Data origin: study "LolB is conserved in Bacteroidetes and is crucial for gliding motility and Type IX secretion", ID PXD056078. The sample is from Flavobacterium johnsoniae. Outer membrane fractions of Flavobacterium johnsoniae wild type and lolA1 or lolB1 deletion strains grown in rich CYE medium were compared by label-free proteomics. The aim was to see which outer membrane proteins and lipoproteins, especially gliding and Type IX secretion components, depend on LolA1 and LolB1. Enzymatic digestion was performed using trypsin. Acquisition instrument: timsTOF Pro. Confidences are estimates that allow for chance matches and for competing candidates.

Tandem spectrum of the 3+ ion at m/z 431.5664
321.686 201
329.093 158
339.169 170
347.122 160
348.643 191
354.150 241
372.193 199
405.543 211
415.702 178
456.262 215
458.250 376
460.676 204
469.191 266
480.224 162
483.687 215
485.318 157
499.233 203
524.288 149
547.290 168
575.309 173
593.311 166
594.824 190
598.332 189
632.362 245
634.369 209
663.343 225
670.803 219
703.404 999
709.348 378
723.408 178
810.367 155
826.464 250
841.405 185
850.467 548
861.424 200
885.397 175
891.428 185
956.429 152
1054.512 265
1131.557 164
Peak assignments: 632.362 y5, 703.404 y6, 850.467 y7, 594.824 y10-NH3++
Rank 1: SQLNFAEDKIK, 90%
Modifications: none
Monoisotopic mass: 1291.6772 Da
Precursor mass error: +0.1 ppm
Bond coverage: 3 of 10
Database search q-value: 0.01